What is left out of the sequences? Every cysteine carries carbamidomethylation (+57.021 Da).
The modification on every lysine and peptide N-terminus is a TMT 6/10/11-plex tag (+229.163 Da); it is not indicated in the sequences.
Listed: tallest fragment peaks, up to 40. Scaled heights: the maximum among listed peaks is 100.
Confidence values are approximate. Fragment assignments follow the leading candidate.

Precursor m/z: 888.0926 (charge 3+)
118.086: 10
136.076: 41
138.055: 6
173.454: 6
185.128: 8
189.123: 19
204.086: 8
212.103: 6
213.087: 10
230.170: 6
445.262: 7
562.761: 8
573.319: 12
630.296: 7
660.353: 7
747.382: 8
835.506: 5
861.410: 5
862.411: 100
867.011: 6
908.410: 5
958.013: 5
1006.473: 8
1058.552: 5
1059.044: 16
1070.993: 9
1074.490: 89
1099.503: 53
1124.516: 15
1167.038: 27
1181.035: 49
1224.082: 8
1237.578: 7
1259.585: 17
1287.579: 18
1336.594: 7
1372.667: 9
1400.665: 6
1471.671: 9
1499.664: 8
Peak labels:
y1 118.086
y2 189.123
b2 445.262
b3 573.319
b4 660.353
b5 747.382
b6 862.411
b8 1074.490
b14^2 908.410
b16^2 1006.473
b17^2 1070.993
b18^2 1099.503
b19^2 1181.035
b20^2 1237.578
LA internal 185.128
PN internal 212.103
DP internal 213.087
immonium Y 136.076
cleaved tag 230.170
Proposed sequence: SQQSSDPDPNCVDRPVEGYLAV (confident)
Formula: C109[13C]4H177N30[15N]O41S
Calculated mass: 2661.2543 Da
Precursor mass error: +0.6 ppm
Explained intensity: 70%
Cleavages seen: 13 of 21
Neutral mass: 2661.256 Da
Termini: one end was not made by the enzyme
Order not shown by the fragments: S1-Q2, P7-D8, P9-R14, P15-V16

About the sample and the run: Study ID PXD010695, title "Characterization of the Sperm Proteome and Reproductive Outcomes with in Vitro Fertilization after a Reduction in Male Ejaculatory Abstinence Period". Material from Homo sapiens was analysed. Conditions of this sample: material: sperm from semen; clinical group: normal. Peptides were produced with trypsin as the protease. Fragmentation was carried out by HCD, with Orbitrap Fusion as the instrument.